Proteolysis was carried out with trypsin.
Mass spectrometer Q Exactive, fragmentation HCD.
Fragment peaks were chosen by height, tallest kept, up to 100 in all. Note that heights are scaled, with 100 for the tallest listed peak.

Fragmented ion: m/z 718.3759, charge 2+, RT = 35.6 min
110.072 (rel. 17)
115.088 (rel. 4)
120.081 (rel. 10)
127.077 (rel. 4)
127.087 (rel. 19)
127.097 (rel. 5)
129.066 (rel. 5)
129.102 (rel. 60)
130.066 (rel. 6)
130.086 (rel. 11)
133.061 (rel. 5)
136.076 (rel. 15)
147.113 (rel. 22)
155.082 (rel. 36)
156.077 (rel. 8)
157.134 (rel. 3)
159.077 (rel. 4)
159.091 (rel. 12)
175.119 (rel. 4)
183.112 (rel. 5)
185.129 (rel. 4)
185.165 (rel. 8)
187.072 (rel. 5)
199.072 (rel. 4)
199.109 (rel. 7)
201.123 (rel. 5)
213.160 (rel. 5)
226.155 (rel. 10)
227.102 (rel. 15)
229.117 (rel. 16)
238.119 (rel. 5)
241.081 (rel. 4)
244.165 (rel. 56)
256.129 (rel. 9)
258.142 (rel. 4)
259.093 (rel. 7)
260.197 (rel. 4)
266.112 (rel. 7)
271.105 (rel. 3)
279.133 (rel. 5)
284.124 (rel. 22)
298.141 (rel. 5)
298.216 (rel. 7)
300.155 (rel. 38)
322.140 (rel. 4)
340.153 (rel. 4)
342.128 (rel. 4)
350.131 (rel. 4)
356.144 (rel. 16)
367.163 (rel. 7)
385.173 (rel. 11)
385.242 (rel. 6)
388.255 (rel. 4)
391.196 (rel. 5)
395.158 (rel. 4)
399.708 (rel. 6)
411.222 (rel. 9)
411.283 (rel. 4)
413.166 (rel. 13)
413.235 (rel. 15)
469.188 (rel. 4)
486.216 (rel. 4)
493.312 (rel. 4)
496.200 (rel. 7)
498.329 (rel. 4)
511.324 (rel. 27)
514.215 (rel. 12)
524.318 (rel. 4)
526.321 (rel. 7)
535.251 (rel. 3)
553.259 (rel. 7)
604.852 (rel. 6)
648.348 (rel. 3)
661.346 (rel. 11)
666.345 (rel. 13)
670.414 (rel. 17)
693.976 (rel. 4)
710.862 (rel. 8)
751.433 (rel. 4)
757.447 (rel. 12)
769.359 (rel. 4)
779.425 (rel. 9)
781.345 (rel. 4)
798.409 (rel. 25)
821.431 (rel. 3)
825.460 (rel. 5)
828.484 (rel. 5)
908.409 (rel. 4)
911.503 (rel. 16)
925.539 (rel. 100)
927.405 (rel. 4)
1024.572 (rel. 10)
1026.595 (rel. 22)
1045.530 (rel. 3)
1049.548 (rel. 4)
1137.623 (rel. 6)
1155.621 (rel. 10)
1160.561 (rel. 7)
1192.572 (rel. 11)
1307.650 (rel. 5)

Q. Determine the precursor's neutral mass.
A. The m/z less the proton mass (1.00728), all multiplied by 2, is 1434.737 Da.

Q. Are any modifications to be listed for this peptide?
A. Nope.

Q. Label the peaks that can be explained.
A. y1 +K (147.113), y2 +P (244.165), y5 +PGL (511.324), y7 +WQ (825.460), y7^2 (413.235), y9 +GY (1045.530), y10 +D (1160.561), y11 +F (1307.650), b3 +KFD (391.196), b10 (1192.572), y1-H2O (129.102), y1-NH3 (130.086), y2-H2O (226.155), b7-NH3 (908.409), Imm-F (120.081), Imm-Y (136.076), Imm-W (159.091)

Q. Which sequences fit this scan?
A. KFDGYWQPGLPK (confidence 0.99)

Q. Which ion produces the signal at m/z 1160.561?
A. At m/z 1160.561: y10, corresponding to the last 10 residues (DGYWQPGLPK), charge 1+.

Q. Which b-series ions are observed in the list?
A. b3 and b10.

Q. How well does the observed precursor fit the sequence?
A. The deviation from the calculated m/z of 718.3721 is +5.3 ppm.